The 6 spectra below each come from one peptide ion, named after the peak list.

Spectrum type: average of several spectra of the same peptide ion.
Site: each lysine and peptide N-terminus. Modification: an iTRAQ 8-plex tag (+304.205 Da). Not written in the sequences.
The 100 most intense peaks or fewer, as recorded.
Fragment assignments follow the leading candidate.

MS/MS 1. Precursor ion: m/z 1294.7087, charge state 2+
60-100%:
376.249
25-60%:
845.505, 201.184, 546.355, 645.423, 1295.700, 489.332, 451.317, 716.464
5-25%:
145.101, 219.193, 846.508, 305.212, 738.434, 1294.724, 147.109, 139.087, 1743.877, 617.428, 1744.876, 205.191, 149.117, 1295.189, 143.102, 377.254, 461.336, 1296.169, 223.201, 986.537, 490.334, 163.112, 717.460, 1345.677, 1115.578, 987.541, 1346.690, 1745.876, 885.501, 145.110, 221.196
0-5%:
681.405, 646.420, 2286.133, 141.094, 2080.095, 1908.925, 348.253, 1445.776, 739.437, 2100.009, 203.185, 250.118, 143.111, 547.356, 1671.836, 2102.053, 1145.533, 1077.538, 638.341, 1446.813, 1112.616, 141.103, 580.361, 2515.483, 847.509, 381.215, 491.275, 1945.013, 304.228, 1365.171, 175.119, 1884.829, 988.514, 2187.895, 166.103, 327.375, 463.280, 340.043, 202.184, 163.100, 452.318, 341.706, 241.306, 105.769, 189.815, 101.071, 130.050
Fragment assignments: 451.317 is y1 +K, 580.361 is y2 +E, 681.405 is y3 +T, 738.434 is y4 +G, 885.501 is y5 +F, 986.537 is y6 +T, 1115.578 is y7 +E, 1345.677 is y9 +MV, 1743.877 is y13, 376.249 is b1 +A, 489.332 is b2 +I, 546.355 is b3 +G, 645.423 is b4 +V, 716.464 is b5 +A, 845.505 is b6 +E, 1112.616 is b9-H2O, 348.253 is a1, 461.336 is a2, 617.428 is a4, 305.212 is intact tag, 377.254 is b1 13C, 452.318 is y1 13C, 490.334 is b2 13C, 547.356 is b3 13C, 646.420 is b4 13C, 717.460 is b5 13C, 739.437 is y4 13C, 846.508 is b6 13C, 847.509 is b6 13C2, 987.541 is y6 13C, 1346.690 is y9 13C, 1744.876 is y13 13C, 1745.876 is y13 13C2
Interpretation: AIGVAEPTSIMVETFGTEK
How sure: 0.99
Modified residues: only the fixed ones; Explained intensity: 59%

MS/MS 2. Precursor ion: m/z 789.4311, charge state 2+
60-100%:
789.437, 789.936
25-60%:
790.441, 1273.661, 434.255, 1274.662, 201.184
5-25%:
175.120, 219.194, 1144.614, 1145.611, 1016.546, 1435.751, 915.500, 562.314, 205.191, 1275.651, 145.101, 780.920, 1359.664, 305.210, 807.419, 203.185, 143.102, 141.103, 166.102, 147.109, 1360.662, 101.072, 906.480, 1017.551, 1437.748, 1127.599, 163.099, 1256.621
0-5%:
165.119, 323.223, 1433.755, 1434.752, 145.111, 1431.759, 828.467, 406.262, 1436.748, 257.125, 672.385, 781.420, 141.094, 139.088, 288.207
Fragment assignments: 175.120 is y1 +R, 288.207 is y2 +I, 672.385 is y5 +QQQ, 828.467 is y7 +GV, 915.500 is y8 +S, 1016.546 is y9 +T, 1144.614 is y10 +Q, 434.255 is b1 +E, 562.314 is b2 +Q, 807.419 is b5 +TSG, 906.480 is b6 +V, 1127.599 is y10-NH3, 1273.661 is b9-NH3, 406.262 is a1, 780.920 is prec-NH3²⁺, 789.437 is prec²⁺, 257.125 is int. QQ, 101.072 is Imm-Q, 305.210 is intact tag, 781.420 is prec-NH3²⁺ 13C, 789.936 is prec²⁺ 13C, 790.441 is prec²⁺ 13C2, 1017.551 is y9 13C, 1145.611 is y10 13C, 1274.662 is b9-NH3 13C, 1275.651 is b9-NH3 13C2
Interpretation: EQTSGVQQQIR
How sure: 0.99
Modified residues: only the fixed ones; Explained intensity: 72%

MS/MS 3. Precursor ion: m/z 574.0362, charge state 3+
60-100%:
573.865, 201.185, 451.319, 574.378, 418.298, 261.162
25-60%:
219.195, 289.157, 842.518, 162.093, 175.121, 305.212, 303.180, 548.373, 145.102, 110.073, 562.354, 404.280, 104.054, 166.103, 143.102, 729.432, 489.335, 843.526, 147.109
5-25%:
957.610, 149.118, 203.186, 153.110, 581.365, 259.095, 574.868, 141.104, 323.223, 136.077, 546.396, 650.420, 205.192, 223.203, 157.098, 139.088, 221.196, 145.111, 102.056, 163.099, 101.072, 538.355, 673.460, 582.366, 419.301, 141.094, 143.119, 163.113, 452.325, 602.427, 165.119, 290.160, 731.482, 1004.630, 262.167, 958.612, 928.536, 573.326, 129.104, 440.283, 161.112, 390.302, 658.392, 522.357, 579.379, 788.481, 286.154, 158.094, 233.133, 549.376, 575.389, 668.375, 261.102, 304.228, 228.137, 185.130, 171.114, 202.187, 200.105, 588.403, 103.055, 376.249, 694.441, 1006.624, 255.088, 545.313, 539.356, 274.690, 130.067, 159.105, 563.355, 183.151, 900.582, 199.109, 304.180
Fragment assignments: 451.319 is y1 +K, 579.379 is y2 +Q, 650.420 is y3 +A, 418.298 is b1 +I, 673.460 is b4 +GVV, 900.582 is b7 +GLG, 957.610 is b8 +G, 562.354 is y2-NH3, 390.302 is a1, 546.396 is a3, 101.072 is Imm-Q, 305.212 is intact tag, 419.301 is b1 13C, 452.325 is y1 13C, 563.355 is y2-NH3 13C, 958.612 is b8 13C
Interpretation: IGVVGLGGIAQK
How sure: 0.99
Modified residues: only the fixed ones; Explained intensity: 18%

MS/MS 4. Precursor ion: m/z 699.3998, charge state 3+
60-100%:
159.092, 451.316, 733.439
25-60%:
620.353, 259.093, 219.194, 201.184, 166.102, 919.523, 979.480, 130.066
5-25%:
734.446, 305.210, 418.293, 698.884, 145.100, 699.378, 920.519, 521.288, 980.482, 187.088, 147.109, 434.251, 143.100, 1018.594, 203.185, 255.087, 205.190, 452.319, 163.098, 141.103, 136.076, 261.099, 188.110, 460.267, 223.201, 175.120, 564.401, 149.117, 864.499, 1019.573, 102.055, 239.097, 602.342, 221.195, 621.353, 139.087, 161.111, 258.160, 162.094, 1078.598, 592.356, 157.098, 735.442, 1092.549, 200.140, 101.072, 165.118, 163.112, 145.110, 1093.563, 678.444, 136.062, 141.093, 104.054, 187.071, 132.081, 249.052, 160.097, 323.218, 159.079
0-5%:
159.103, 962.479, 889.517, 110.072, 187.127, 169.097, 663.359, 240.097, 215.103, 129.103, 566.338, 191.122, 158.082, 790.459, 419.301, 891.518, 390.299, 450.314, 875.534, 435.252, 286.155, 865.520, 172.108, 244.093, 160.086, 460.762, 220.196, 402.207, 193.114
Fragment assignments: 451.316 is y1 +K, 564.401 is y2 +I, 678.444 is y3 +N, 864.499 is y5 +GE, 1078.598 is y7 +VD, 434.251 is b1 +E, 521.288 is b2 +S, 620.353 is b3 +V, 733.439 is b4 +I, 919.523 is b5 +W, 1018.594 is b6 +V, 790.459 is y4-NH3, 602.342 is b3-H2O, 592.356 is a3, 891.518 is a5, 102.055 is Imm-E, 159.092 is Imm-W, 305.210 is intact tag, 160.097 is Imm-W 13C, 435.252 is b1 13C, 452.319 is y1 13C, 621.353 is b3 13C, 734.446 is b4 13C, 735.442 is b4 13C2, 920.519 is b5 13C
Interpretation: ESVIWVVDGENIK
How sure: 0.99
Modified residues: only the fixed ones; Explained intensity: 43%

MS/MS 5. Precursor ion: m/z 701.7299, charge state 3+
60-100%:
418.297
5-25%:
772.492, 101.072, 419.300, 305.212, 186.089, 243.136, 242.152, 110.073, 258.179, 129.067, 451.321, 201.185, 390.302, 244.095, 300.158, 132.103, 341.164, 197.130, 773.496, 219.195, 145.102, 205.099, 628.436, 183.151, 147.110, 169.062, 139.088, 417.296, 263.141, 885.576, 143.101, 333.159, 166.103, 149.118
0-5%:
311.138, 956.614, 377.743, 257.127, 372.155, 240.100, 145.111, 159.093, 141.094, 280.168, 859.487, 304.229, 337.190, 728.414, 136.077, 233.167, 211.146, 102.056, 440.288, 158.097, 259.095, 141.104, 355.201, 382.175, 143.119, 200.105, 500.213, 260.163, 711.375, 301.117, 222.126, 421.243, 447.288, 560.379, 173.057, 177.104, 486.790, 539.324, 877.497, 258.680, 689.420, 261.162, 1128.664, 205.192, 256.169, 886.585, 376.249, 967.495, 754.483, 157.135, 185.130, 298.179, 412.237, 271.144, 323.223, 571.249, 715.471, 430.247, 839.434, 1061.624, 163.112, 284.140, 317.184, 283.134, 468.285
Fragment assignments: 132.103 is y1 +L, 260.163 is y2 +Q, 317.184 is y3 +G, 418.297 is b1 +I, 628.436 is b3 +PI, 715.471 is b4 +S, 772.492 is b5 +G, 885.576 is b6 +I, 956.614 is b7 +A, 1128.664 is b9 +GD, 242.152 is y2-H2O, 243.136 is y2-NH3, 300.158 is y3-NH3, 754.483 is b5-H2O, 390.302 is a1, 244.095 is int. AGD, 256.169 is int. AAL, 271.144 is int. QAA, 280.168 is int. PIS-H2O, 298.179 is int. PIS, 301.117 is int. GDQ, 333.159 is int. FGQ, 355.201 is int. PISG, 372.155 is int. DQQ, 468.285 is int. PISGI, 539.324 is int. PISGIA, 101.072 is Imm-Q, 305.212 is intact tag, 419.300 is b1 13C, 773.496 is b5 13C, 886.585 is b6 13C
Interpretation: IPISGIAGDQQAALFGQL
How sure: 0.99
Modified residues: only the fixed ones; Explained intensity: 50%

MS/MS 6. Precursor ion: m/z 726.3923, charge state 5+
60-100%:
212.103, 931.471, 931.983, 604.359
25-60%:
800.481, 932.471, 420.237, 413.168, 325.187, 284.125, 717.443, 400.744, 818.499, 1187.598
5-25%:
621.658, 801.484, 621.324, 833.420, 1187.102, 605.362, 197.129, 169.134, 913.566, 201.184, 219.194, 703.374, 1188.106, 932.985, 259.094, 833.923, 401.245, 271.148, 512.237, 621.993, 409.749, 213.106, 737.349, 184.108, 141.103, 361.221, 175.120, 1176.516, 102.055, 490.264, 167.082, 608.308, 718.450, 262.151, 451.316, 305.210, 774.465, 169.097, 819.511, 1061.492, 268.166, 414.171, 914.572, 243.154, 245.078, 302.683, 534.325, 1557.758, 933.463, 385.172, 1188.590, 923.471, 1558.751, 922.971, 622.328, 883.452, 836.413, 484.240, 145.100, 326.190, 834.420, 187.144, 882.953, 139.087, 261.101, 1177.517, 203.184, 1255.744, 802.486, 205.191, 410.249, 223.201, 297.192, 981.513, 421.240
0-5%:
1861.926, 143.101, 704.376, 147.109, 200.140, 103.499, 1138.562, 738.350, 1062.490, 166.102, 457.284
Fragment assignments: 175.120 is y1 +R, 262.151 is y2 +S, 361.221 is y3 +V, 490.264 is y4 +E, 703.374 is y6 +NV, 1061.492 is y9 +END, 1176.516 is y10 +D, 833.420 is y12²⁺ +GK, 882.953 is y13²⁺ +V, 1861.926 is y14 +P, 931.471 is y14²⁺, 621.324 is y14³⁺, 1138.562 is y18²⁺, 1187.102 is y19²⁺ +P, 420.237 is b1 +D, 604.359 is b3 +IA, 717.443 is b4 +L, 818.499 is b5 +T, 1255.744 is b9, 922.971 is y14-NH3²⁺, 800.481 is b5-H2O, 913.566 is b6-H2O, 141.103 is int. PA-CO, 169.097 is int. PA, 169.134 is int. VP-CO, 184.108 is int. PN-CO, 197.129 is int. VP, 212.103 is int. PN, 245.078 is int. DE, 284.125 is int. PAD, 325.187 is int. IPN, 413.168 is int. PADE, 512.237 is int. PADEV, 605.362 is int. GKD, 608.308 is int. PNLPAD, 801.484 is int. PVGKD, 102.055 is Imm-E, 305.210 is intact tag, 213.106 is int. PN 13C, 326.190 is int. IPN 13C, 414.171 is int. PADE 13C, 421.240 is b1 13C, 621.658 is y14³⁺ 13C, 621.993 is y14³⁺ 13C2, 622.328 is y14³⁺ 13C3, 704.376 is y6 13C, 718.450 is b4 13C, 802.486 is int. PVGKD 13C, 819.511 is b5 13C, 833.923 is y12²⁺ 13C, 834.420 is y12²⁺ 13C2, 883.452 is y13²⁺ 13C, 914.572 is b6-H2O 13C, 923.471 is y14-NH3²⁺ 13C, 931.983 is y14²⁺ 13C, 932.471 is y14²⁺ 13C2, 932.985 is y14²⁺ 13C3, 1062.490 is y9 13C, 1177.517 is y10 13C, 1187.598 is y19²⁺ 13C, 1188.106 is y19²⁺ 13C2, 1188.590 is y19²⁺ 13C3
Interpretation: DIALTIPNLPADEVPVGKDENDNVEVSR
How sure: 0.99
Modified residues: only the fixed ones; Explained intensity: 79%

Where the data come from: Derived from Escherichia coli. Fragmentation method: HCD.